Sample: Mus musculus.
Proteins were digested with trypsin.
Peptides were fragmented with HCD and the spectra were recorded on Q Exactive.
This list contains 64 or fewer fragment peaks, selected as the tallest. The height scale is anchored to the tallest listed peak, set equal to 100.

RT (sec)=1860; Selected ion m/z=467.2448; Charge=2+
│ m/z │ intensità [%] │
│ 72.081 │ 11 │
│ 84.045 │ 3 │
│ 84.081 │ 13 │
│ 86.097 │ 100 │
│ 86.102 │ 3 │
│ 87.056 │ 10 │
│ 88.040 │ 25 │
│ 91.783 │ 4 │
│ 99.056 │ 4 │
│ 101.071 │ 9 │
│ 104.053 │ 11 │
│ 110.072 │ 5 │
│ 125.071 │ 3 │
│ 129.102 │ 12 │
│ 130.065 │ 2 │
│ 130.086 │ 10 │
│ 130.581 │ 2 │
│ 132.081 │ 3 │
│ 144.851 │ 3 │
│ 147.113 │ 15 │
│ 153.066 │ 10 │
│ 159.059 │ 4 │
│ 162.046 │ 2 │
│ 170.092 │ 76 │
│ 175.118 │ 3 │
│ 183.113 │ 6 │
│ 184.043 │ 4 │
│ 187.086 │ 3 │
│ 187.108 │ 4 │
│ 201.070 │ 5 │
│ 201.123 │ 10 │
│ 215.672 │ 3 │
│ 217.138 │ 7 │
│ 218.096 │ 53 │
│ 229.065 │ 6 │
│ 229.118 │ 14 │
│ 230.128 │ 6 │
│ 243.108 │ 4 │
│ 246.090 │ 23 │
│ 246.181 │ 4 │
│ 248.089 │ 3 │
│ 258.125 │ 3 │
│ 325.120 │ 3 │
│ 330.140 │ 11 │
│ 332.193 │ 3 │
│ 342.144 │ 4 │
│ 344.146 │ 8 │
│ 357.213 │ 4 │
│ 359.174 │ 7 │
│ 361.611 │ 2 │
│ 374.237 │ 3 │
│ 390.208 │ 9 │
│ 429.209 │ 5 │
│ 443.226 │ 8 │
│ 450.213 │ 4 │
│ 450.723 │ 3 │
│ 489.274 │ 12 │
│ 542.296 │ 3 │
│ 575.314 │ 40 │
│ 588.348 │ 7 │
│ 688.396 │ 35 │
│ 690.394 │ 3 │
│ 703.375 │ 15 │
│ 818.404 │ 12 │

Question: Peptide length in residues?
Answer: Its length is 8 residues.

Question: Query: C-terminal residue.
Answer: Lysine, written K.

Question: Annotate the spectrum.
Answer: [(147.113, "y1"), (246.181, "y2"), (374.237, "y3"), (575.314, "y5"), (688.396, "y6"), (246.090, "b2"), (359.174, "b3"), (129.102, "y1-H2O"), (130.086, "y1-NH3"), (357.213, "y3-NH3"), (229.065, "b2-NH3"), (342.144, "b3-NH3"), (87.056, "a1"), (218.096, "a2"), (183.113, "int IS-H2O"), (201.123, "int IS"), (243.108, "int NQ"), (330.140, "int SNQ"), (429.209, "int SNQV"), (443.226, "int ISNQ"), (72.081, "Imm-V"), (84.045, "Imm-Q-NH3"), (84.081, "Imm-K-NH3"), (86.097, "Imm-L/I"), (101.071, "Imm-Q"), (104.053, "Imm-M")]

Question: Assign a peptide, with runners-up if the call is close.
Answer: NMISNQVK
Assignment confidence: 99%

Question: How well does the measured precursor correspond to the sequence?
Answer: Calculation gives m/z 467.2448, hence an error of +0.1 ppm.

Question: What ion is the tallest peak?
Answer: m/z: 86.097 | Ion: Imm-L/I | Description: the immonium ion of leucine or isoleucine